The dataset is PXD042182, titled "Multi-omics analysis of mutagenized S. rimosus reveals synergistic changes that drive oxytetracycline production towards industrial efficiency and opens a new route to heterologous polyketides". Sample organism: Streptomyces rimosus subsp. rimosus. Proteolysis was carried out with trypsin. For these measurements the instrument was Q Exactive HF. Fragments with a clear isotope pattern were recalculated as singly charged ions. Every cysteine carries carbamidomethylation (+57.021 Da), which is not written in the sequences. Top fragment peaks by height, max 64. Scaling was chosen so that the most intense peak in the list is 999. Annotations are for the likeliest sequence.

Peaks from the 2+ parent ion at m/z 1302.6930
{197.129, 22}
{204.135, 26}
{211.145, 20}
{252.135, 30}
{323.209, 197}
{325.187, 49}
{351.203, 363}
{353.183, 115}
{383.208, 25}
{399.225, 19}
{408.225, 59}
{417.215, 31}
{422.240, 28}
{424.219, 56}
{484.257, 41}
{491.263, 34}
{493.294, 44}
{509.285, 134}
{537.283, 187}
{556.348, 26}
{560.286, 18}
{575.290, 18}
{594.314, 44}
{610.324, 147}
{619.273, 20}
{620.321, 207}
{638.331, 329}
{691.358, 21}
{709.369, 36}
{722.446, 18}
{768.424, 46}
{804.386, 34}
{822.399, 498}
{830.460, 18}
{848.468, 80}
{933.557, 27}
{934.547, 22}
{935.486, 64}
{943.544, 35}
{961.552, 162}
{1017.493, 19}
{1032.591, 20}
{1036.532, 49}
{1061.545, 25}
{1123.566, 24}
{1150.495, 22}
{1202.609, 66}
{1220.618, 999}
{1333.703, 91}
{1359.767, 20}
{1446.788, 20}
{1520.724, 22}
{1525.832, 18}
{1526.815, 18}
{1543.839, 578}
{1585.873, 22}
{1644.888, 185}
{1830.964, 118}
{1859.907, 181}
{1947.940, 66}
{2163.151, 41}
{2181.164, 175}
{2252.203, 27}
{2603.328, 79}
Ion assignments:
204.135  y2
351.203  y3
408.225  y4
610.324  y6
822.399  y8
935.486  y9
1036.532  y10
1123.566  y11
1220.618  y12
1333.703  y13
1446.788  y14
1543.839  y15
1644.888  y16
1830.964  y17
2181.164  y21
2252.203  y22
353.183  b4
424.219  b5
1061.545  b11
491.263  y5-H2O
804.386  y8-H2O
1202.609  y12-H2O
1525.832  y15-H2O
1526.815  y15-NH3
2163.151  y21-H2O
560.286  b7-H2O
325.187  a4
197.129  int PV
211.145  int PL
252.135  int PGP
383.208  int PVW
399.225  int IPST
484.257  int PVWT
537.283  int PGPVW
619.273  int PDTTGF
638.331  int PGPVWT
Putative peptide: VN(-nh3)GVAPGPVWTPLIPSTLPDTTGFGK
Confidence: 70%
Other candidates: something else (prob. 30%)